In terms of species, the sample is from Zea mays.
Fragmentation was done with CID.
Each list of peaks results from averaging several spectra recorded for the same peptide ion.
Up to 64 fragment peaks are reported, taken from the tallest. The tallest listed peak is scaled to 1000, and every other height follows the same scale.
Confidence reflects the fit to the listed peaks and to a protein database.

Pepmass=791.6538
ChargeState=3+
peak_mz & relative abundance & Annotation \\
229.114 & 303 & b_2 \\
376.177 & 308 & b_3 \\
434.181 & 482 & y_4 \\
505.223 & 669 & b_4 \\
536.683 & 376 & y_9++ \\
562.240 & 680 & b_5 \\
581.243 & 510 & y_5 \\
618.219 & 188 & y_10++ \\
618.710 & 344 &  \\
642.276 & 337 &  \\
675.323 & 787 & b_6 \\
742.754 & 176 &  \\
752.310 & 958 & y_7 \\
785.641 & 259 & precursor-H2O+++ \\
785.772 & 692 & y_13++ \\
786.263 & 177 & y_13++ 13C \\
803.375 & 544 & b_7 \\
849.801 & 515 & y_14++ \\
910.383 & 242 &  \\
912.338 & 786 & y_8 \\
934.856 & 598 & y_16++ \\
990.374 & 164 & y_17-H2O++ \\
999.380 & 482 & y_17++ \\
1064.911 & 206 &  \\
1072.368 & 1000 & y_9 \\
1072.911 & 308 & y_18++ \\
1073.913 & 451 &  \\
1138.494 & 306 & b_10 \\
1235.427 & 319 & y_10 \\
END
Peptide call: DLFEGIQSM(ox)TYC(cam)C(cam)GNFGDDK
How sure: 99%
Elemental formula: C99H145N25O37S3
Calculated monoisotopic mass: 2371.9395 Da
Residues whose order the peaks leave open: D1-L2, S8-T10, G14-N15, G17-K20